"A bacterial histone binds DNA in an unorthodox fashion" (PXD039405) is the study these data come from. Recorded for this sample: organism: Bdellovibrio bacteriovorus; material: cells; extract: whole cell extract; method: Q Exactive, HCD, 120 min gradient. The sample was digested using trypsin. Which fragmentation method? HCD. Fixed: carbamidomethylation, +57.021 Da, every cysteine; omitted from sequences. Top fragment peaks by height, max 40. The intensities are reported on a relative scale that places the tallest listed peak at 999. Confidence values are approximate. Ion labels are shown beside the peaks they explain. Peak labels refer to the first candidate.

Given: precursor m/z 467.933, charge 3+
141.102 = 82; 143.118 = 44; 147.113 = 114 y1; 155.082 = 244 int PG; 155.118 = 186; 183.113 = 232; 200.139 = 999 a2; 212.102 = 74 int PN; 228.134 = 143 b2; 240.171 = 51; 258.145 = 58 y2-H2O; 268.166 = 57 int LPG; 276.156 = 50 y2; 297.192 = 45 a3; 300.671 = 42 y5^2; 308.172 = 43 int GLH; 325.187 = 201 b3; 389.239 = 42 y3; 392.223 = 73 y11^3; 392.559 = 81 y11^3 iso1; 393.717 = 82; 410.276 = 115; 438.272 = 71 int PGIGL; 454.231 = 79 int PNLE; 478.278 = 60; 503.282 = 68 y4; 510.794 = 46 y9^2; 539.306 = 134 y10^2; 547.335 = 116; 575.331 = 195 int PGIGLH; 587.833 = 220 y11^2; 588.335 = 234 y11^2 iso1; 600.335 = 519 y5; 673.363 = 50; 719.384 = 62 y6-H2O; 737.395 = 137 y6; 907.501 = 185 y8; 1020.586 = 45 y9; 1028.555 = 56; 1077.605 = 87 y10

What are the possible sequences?
NLPGIGLHPNLEK (firm, 99%)